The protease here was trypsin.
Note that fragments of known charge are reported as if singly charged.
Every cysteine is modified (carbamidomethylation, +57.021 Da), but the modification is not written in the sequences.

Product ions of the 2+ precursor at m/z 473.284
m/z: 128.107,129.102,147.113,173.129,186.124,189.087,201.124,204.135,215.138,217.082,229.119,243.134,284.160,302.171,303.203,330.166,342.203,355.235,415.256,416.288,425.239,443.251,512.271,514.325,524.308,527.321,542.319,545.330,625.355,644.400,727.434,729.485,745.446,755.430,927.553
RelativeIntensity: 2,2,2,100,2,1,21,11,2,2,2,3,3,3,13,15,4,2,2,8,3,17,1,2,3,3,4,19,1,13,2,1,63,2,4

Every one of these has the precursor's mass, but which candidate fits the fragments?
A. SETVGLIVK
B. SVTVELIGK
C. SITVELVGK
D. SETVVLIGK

SITVELVGK (C). b and y ions that find a matching peak: 3 for A, 2 for B, 9 for C and 4 for D.

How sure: almost certain
Marked peaks:
129.102 → y1-H2O
147.113 → y1
173.129 → a2
186.124 → y2-H2O
201.124 → b2
204.135 → y2
215.138 → int IT
229.119 → int VE
243.134 → int EL
284.160 → b3-H2O
302.171 → b3
303.203 → y3
330.166 → int TVE
342.203 → int VEL
416.288 → y4
443.251 → int ITVE
512.271 → b5-H2O
527.321 → y5-H2O
545.330 → y5
625.355 → b6-H2O
644.400 → y6
727.434 → y7-H2O
745.446 → y7